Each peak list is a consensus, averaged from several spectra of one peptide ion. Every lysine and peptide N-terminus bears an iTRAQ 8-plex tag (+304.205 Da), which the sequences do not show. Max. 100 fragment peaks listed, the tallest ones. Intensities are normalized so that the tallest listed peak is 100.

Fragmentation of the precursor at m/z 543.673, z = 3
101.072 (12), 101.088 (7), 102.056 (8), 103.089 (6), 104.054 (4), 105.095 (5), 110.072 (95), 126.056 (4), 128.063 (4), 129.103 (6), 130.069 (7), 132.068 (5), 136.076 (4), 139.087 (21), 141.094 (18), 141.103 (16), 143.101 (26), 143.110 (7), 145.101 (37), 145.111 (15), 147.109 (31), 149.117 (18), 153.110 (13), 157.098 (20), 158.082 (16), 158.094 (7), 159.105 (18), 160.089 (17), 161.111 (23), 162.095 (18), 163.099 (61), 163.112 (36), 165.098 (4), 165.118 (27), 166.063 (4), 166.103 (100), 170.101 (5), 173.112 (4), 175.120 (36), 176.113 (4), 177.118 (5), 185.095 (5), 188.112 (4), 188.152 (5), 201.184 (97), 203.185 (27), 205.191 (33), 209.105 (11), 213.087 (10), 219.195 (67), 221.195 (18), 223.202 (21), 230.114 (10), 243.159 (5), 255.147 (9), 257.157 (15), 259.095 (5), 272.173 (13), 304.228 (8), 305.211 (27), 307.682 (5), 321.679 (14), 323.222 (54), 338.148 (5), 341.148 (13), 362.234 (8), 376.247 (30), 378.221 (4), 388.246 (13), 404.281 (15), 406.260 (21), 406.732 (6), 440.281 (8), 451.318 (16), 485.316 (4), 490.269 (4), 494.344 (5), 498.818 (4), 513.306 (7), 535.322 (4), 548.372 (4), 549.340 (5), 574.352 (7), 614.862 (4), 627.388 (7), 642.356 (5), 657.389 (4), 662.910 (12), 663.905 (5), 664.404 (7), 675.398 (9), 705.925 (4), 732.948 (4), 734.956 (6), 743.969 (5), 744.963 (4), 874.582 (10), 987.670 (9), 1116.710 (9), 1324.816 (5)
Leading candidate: AHELGLKPR
Match confidence: 0.99
Also possible: none close
Theoretical neutral mass: 1627.9983 Da; Matched intensity: 21%; Cleavages seen: 7 of 8; From protein: 3-ketoacyl-CoA thiolase FadA (fadA, P21151); Residues: 256-264; Taxon: Escherichia coli; Residues the ladder does not order: L6-K7
Annotated peaks: immonium E = 102.056, immonium H = 110.072, y1-NH3 = 158.094, y1 = 175.120, y2-NH3 = 255.147, b2++ = 257.157, y2 = 272.173, intact tag = 305.211, b3++ = 321.679, b1 = 376.247, b4++ = 378.221, b5++ = 406.732, a2 = 485.316, y6++ = 494.344, b2 = 513.306, y8++ = 627.388, b3 = 642.356, y5 = 874.582, y6 = 987.670, y7 = 1116.710

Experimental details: Taxonomy: Escherichia coli. Fragmentation method: HCD.